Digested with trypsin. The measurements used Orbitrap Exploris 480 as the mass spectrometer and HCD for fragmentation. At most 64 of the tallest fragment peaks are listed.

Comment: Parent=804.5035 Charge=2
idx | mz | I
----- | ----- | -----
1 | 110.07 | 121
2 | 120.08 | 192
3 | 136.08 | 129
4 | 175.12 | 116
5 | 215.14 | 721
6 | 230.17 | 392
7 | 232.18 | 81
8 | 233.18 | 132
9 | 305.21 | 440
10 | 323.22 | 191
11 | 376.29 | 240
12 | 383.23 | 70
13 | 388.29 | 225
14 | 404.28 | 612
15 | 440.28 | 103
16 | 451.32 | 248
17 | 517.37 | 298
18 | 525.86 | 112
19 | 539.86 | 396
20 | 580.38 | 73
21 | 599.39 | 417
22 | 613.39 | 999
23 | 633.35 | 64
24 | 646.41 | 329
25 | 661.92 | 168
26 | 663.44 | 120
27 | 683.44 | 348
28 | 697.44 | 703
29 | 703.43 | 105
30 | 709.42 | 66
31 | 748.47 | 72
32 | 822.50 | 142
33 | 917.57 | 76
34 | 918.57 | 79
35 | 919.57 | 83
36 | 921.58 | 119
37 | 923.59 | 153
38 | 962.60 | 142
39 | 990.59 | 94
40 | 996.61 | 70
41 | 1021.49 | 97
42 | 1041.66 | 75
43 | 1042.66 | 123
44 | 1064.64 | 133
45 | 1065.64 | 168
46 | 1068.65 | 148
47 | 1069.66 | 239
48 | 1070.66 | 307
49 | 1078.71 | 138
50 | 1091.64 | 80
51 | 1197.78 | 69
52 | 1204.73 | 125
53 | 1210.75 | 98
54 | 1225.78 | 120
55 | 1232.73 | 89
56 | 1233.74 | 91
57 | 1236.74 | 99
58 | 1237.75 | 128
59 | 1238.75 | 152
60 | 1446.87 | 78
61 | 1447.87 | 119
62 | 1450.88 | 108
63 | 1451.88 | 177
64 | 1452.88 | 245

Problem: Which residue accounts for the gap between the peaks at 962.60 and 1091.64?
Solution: Taking the difference yields 129.04, in agreement with glutamate (E), residue mass 129.04.

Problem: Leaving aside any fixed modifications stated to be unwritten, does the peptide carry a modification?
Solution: Yes. Modification list: a TMTpro tag on the N-terminus and a TMTpro tag on K4.

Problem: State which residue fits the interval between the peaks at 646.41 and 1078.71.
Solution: Gap: 432.30 | Match: lysine (K) with a TMTpro tag | Residue mass: 432.30

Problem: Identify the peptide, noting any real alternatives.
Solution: (tmtpro)-VIEK(tmtpro)FPAPV
Confidence: 0.99

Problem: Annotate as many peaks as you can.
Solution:
- 120.08: imm F
- 215.14: y2
- 305.21: tag ion
- 376.29: a1
- 383.23: y4
- 404.28: b1
- 517.37: b2
- 539.86: b4++
- 580.38: K(tmtpro)F internal
- 613.39: b5++
- 646.41: b3
- 661.92: b6++
- 697.44: b7++
- 709.42: EK(tmtpro)F internal
- 748.47: K(tmtpro)FPA internal
- 822.50: IEK(tmtpro)F internal
- 962.60: y6
- 1078.71: b4
- 1091.64: y7
- 1197.78: a5
- 1204.73: y8
- 1225.78: b5

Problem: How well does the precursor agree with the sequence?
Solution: The m/z should be 804.5045 in theory, so the error is -1.2 ppm.

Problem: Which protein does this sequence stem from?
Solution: Serum amyloid P-component (APCS, P02743), residues 103 to 111.